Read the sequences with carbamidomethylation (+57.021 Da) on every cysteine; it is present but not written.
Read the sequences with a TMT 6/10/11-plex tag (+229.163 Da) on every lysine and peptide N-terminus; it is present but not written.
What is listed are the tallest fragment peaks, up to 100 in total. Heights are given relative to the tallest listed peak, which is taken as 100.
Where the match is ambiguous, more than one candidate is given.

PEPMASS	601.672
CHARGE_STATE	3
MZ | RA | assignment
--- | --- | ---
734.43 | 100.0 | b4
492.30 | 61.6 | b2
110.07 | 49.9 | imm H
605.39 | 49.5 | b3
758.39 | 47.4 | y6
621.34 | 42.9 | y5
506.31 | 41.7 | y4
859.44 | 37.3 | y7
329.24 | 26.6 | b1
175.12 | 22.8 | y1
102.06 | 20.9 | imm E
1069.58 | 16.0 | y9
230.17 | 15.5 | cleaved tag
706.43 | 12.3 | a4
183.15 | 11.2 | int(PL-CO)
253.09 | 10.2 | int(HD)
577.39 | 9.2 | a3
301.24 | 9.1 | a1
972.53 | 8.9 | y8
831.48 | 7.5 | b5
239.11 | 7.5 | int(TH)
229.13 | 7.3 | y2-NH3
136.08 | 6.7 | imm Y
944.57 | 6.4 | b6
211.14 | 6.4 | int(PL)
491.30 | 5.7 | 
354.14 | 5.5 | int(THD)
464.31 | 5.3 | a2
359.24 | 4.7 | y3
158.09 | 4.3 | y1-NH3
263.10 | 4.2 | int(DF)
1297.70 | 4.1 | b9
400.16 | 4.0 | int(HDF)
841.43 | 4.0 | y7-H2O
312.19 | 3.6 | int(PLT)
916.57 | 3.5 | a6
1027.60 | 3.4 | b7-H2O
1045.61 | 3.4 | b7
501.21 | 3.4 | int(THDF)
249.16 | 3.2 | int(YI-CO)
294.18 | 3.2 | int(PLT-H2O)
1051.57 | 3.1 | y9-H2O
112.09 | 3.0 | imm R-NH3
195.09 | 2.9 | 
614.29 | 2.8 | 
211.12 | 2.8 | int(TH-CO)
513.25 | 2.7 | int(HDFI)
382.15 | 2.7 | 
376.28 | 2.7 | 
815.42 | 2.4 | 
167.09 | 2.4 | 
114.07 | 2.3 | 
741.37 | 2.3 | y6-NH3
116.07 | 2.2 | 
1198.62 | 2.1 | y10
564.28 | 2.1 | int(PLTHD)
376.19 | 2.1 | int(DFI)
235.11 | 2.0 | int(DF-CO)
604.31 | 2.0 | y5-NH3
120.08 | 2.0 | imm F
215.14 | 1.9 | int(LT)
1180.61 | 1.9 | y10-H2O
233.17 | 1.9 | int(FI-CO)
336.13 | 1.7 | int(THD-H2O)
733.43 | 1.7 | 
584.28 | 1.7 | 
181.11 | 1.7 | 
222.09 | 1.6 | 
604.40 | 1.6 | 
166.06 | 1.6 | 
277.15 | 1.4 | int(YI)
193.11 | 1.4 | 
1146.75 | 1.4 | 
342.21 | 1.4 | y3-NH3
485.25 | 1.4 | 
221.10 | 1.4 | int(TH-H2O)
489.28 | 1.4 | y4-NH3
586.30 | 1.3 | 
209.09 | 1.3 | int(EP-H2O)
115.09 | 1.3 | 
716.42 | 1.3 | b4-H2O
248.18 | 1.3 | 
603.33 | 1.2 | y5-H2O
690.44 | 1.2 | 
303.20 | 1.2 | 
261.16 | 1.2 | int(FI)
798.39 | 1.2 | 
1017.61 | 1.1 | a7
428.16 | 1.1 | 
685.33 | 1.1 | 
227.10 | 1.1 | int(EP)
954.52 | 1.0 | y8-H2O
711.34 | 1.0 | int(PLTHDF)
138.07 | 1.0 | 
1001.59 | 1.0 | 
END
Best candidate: VYIEPLTHDFIAR 0.99
Chemical formula: C82[13C]4H132N19[15N]O22; Matched intensity: 93%; Cleavages seen: 11 of 12; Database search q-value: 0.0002

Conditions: Sample organism: Staphylococcus aureus. The sample: tmt mix: ticagrelor doses and temperatures (2D thermal proteome profiling). Digestion: trypsin. Spectra from Q Exactive.